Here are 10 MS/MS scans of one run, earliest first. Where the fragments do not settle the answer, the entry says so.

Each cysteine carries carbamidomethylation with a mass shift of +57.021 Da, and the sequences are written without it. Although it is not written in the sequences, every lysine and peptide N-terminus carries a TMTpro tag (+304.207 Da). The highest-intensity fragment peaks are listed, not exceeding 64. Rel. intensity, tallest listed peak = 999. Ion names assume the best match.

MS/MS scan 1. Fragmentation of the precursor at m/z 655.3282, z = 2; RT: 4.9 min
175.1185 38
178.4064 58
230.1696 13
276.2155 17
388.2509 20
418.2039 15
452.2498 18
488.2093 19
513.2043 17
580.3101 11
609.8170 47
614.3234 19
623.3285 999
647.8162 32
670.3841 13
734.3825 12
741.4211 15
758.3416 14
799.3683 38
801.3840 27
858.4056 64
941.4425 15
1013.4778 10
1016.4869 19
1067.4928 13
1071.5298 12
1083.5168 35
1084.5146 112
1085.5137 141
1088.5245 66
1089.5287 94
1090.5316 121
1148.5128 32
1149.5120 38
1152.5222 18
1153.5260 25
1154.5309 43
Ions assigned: {"parent-CH4SO^2+": 623.3285, "y10": 858.4056, "y1": 175.1185, "y9": 801.3840, "y5-NH3": 488.2093, "b1": 452.2498, "b6-CH4SO": 741.4211, "y4": 418.2039, "b5-CH4SO": 670.3841, "b5": 734.3825}
Proposed sequence: M[Oxidation]GPGAASGGER (prob. 0.85)

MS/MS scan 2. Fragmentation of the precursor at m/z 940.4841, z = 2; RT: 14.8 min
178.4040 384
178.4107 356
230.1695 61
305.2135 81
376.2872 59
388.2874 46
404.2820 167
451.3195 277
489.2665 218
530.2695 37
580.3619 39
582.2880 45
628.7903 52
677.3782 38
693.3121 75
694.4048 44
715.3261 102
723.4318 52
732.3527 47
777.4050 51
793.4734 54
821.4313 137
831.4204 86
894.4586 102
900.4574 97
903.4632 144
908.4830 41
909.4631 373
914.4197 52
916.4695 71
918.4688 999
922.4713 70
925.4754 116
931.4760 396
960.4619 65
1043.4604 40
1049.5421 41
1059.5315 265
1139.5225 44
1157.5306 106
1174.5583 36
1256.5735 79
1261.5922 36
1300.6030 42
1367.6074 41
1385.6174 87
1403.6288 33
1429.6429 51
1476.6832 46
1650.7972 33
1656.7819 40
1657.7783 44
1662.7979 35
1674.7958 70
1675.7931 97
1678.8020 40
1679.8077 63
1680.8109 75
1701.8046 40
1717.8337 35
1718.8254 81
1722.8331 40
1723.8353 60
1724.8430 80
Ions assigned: -
Proposed sequence: no peptide assigned

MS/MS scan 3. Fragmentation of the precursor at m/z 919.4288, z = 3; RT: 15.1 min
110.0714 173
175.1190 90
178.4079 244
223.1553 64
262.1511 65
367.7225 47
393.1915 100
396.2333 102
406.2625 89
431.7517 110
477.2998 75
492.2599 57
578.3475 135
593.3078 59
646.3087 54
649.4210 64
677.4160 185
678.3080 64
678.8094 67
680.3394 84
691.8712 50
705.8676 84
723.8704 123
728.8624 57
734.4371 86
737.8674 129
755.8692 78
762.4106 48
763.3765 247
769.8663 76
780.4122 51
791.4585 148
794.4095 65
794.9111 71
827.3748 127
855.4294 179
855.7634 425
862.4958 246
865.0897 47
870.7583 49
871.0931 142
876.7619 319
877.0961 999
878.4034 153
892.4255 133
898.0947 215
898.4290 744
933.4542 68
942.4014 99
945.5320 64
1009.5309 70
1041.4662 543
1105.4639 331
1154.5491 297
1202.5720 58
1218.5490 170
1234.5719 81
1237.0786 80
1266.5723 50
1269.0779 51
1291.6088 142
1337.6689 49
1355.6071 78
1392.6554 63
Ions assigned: {"y9-CH4SO": 1041.4662, "y9": 1105.4639, "y10-CH4SO": 1154.5491, "y7-CH4SO": 763.3765, "b7": 862.4958, "parent-CH4SO^3+": 898.0947, "b4": 677.4160, "imm(H)": 110.0714, "y10": 1218.5490, "y8-CH4SO": 878.4034, "b6": 791.4585, "y11-CH4SO": 1291.6088, "b3": 578.3475, "y7": 827.3748, "y3": 393.1915, "y8": 942.4014, "y1": 175.1190, "b1": 406.2625, "b5": 734.4371, "y6": 680.3394, "y11": 1355.6071, "b13^2+": 769.8663, "b2": 477.2998, "y11^2+ iso1": 678.8094, "y2": 262.1511, "y11^2+": 678.3080, "a4": 649.4210, "y12-CH4SO": 1392.6554, "y5": 593.3078, "y4": 492.2599, "y11-CH4SO^2+": 646.3087}
Proposed sequence: TATVGGAMM[Dioxidation]GSTHIYDM[Oxidation]STVMSR (prob. 0.50) or TATVGGAM[Dioxidation]MGSTHIYDM[Oxidation]STVMSR (prob. 0.40)

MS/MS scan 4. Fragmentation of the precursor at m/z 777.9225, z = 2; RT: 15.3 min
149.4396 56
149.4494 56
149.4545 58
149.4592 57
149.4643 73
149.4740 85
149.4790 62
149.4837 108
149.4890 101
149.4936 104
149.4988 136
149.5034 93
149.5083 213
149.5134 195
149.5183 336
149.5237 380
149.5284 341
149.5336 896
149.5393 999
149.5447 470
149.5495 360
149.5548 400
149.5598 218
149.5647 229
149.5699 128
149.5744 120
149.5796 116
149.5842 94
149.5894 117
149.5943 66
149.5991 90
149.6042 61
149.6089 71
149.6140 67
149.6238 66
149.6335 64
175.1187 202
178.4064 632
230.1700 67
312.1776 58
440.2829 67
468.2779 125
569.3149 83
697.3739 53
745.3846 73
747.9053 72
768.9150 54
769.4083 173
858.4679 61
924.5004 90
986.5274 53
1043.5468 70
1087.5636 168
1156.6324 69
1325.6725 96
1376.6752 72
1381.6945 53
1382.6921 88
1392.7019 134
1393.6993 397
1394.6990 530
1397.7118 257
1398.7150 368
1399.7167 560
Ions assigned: {"y1": 175.1187, "parent-NH3^2+": 769.4083, "y9": 1087.5636, "b1": 468.2779, "y8": 924.5004, "y5": 569.3149, "b3": 745.3846, "b6": 1043.5468, "b7": 1156.6324, "a1": 440.2829, "b4": 858.4679, "y2": 312.1776, "parent-H2O^2+": 768.9150, "b5": 986.5274, "y6": 697.3739}
Proposed sequence: YYNLQGISHR (prob. 0.90)

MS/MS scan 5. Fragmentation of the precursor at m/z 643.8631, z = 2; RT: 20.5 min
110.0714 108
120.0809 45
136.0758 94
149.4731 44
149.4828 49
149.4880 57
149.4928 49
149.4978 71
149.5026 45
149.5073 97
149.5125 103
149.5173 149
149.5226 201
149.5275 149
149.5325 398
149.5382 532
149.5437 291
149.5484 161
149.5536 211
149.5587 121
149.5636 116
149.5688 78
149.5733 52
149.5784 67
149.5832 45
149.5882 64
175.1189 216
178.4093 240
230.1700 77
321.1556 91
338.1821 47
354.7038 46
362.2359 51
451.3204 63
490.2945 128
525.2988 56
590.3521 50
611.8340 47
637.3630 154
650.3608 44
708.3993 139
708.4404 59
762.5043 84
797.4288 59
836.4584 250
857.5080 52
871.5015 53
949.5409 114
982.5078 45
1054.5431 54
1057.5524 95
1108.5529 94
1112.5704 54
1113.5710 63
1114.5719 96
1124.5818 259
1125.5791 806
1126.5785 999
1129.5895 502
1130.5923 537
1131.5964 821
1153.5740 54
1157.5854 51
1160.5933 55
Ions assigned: {"b5": 836.4584, "y1": 175.1189, "b3": 637.3630, "b4": 708.3993, "b2": 490.2945, "b6": 949.5409, "imm(Y)": 136.0758, "y2-NH3": 321.1556, "y6": 797.4288, "b1": 362.2359, "y2": 338.1821, "imm(F)": 120.0809, "y5": 650.3608}
Proposed sequence: GQFAQLYR (prob. 0.90)

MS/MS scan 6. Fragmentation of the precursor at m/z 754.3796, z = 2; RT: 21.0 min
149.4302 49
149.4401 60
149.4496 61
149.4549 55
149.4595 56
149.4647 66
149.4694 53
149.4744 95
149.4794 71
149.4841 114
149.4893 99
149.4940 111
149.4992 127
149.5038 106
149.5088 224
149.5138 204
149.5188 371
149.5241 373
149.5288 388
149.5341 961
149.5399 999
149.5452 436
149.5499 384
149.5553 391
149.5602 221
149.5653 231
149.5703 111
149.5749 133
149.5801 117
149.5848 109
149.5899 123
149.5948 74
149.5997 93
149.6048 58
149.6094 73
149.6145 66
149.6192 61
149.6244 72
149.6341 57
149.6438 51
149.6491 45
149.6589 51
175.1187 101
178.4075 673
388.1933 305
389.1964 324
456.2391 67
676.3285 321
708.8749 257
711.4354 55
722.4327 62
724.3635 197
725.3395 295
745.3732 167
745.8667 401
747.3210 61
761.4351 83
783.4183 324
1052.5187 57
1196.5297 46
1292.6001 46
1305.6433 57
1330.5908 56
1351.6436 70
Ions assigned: -
Proposed sequence: unknown

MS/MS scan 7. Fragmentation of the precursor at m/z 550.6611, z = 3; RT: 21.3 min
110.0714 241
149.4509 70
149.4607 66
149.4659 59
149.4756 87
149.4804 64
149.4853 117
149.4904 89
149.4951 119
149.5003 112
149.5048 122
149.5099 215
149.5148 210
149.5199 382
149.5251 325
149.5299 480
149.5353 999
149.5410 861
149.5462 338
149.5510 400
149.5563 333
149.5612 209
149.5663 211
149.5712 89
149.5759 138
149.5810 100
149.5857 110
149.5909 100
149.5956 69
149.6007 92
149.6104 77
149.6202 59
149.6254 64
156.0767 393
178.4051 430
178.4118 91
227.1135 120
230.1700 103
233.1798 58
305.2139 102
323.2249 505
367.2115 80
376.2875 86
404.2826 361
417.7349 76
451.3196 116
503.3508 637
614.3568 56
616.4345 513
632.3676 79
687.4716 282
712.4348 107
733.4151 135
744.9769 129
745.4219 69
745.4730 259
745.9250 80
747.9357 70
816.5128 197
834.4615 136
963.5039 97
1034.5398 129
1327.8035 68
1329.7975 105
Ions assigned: {"b1": 404.2826, "b4": 687.4716, "imm(H)": 110.0714, "b5": 816.5128, "y4": 834.4615, "y3": 733.4151, "y1": 451.3196, "tag ion": 305.2139, "y5": 963.5039, "a1": 376.2875, "y3^2+": 367.2115, "y4^2+": 417.7349}
Proposed sequence: VLGLETEH[Oxidation]K (prob. 0.35)

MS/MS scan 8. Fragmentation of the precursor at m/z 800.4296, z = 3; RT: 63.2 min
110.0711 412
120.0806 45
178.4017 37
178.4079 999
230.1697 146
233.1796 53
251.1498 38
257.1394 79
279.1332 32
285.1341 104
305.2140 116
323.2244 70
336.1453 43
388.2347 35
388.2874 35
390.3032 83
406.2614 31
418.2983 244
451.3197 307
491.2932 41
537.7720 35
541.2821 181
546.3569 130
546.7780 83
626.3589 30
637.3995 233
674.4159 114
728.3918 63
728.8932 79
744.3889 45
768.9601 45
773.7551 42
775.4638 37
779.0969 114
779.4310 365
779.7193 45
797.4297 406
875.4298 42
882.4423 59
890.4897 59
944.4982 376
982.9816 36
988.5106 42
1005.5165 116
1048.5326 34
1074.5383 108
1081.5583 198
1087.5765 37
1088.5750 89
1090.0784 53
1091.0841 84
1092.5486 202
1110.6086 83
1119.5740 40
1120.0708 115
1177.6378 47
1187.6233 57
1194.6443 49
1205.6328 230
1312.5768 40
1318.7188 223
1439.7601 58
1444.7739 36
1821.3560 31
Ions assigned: {"imm(H)": 110.0711, "y3": 797.4297, "y4": 944.4982, "y1": 451.3197, "b1": 418.2983, "y2": 637.3995, "b8": 1205.6328, "b9": 1318.7188, "b7": 1092.5486, "y5": 1081.5583, "y5^2+": 541.2821, "b2": 546.3569, "b6": 1005.5165, "tag ion": 305.2140, "b3": 674.4159, "b7-H2O": 1074.5383, "internal HF": 285.1341, "a1": 390.3032, "internal HF-CO": 257.1394, "b10^2+ iso1": 728.8932, "b10^2+": 728.3918, "b5": 890.4897, "b8-H2O": 1187.6233, "y6": 1194.6443, "a8": 1177.6378, "imm(F)": 120.0806, "internal IH": 251.1498, "b4": 775.4638, "y13-NH3^2+": 982.9816}
Proposed sequence: IQQTDDSLIHFCWK (prob. 0.99)

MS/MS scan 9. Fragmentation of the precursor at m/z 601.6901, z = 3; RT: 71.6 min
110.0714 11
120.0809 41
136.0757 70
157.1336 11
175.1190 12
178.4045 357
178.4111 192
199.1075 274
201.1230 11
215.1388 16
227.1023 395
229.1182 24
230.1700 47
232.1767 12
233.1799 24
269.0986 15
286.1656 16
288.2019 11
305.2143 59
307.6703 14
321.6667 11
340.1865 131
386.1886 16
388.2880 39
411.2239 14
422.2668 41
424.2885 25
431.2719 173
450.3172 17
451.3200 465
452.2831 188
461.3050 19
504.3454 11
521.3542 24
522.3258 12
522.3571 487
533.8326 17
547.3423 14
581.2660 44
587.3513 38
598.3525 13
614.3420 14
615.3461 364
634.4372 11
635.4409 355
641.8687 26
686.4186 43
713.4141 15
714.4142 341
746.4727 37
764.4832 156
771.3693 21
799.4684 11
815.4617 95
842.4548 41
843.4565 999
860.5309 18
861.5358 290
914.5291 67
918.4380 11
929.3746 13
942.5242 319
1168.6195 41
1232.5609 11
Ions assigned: {"b4": 843.4565, "y2": 522.3571, "y1": 451.3200, "internal PE": 227.1023, "b2": 615.3461, "y3": 635.4409, "b3": 714.4142, "b5": 942.5242, "y5": 861.5358, "internal PE-CO": 199.1075, "b1": 452.2831, "y5^2+": 431.2719, "y4": 764.4832, "internal PEL": 340.1865, "a4": 815.4617, "imm(Y)": 136.0757, "a5": 914.5291, "tag ion": 305.2143, "a3": 686.4186, "b7": 1168.6195, "y5-H2O^2+": 422.2668, "imm(F)": 120.0809, "a2": 587.3513, "y4-H2O": 746.4727, "a1": 424.2885, "internal VE": 229.1182, "internal PELA": 411.2239, "internal VE-CO": 201.1230, "y2-H2O": 504.3454}
Proposed sequence: FYVEVPELAK (prob. 0.99)

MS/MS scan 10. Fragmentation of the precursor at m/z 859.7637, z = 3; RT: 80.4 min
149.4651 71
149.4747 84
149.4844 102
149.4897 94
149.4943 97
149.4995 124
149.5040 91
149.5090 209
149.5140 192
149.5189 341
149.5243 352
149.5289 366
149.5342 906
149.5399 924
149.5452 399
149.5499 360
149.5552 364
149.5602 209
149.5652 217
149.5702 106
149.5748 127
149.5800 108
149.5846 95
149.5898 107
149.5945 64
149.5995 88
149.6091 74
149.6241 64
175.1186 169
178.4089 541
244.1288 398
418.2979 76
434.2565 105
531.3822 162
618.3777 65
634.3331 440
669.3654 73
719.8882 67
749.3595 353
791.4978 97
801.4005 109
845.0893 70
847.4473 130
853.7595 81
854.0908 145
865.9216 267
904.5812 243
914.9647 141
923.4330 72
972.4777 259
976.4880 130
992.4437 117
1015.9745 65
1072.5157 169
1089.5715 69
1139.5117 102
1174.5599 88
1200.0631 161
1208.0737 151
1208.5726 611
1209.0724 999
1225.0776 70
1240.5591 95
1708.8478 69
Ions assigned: -
Proposed sequence: not identified

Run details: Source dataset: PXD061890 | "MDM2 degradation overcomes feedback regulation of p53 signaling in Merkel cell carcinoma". The analysed material came from Homo sapiens. Cells lysed in 8 M urea/EPPS, reduced (TCEP), alkylated (iodoacetamide), methanol-chloroform precipitated, trypsin digested, TMT labelled and fractionated; analysed on Orbitrap Fusion Lumos. Peptides were produced with trypsin as the protease. These are HCD spectra acquired on Orbitrap Fusion Lumos.